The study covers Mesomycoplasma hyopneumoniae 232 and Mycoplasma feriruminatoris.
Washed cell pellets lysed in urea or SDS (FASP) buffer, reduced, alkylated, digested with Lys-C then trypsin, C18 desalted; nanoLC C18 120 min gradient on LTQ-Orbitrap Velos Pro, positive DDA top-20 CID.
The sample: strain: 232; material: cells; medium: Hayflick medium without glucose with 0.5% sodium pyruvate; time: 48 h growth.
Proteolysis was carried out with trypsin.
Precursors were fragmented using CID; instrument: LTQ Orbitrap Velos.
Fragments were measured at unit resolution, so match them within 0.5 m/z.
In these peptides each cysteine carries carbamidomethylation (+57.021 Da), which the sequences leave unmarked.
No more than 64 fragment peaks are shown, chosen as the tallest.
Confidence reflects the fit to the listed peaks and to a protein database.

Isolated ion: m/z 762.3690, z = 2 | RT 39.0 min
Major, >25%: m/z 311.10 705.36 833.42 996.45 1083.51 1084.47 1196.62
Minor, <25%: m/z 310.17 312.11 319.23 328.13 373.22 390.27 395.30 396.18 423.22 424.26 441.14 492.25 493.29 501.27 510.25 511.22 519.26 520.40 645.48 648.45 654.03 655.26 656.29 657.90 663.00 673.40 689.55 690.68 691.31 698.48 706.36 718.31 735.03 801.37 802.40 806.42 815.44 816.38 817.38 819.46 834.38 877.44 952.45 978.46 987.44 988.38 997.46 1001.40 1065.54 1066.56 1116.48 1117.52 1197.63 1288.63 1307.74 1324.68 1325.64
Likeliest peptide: QAQISYQGEEATAK - very strong, 99%
Formula: C64H102N18O25
Theoretical neutral mass: 1522.7264 Da
Explained intensity: 85%
Bonds covered: 11 of 13
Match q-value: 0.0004
Taxon: Mesomycoplasma hyopneumoniae
Measured neutral mass: 1522.723 Da
Stretches of unproven order: T12-K14
Interpreted peaks: y10 = 1083.51 | y7 = 705.36 | y9 = 996.45 | y10 M+1 = 1084.47 | y8 = 833.42 | b3-NH3 = 311.10 | y11 = 1196.62 | y12-H2O 2+ = 654.03 | b4-NH3 = 424.26 | y12 = 1324.68 | y9 M+1 = 997.46 | y8-NH3 = 816.38 | b5-NH3 = 511.22 | y12 2+ = 663.00 | b3 = 328.13 | y7 M+1 = 706.36 | y5 = 519.26 | y8 M+1 = 834.38 | y11 M+1 = 1197.63 | y12 M+1 = 1325.64 | b4-H2O = 423.22 | y13 2+ = 698.48 | b6-H2O = 673.40 | y8-H2O = 815.44 | b7-H2O = 801.37 | b4 = 441.14 | b5-H2O = 510.25 | b3-H2O = 310.17 | y4-NH3 = 373.22 | y10-NH3 = 1066.56 | y4 = 390.27 | y3 = 319.23 | y8-NH3 M+1 = 817.38 | y6 = 648.45 | b12-H2O = 1288.63 | y10-H2O = 1065.54 | b9-H2O = 987.44 | b10-H2O = 1116.48 | y9-H2O = 978.46 | y5 M+1 = 520.40 | b6 = 691.31 | b7 = 819.46 | y5-H2O = 501.27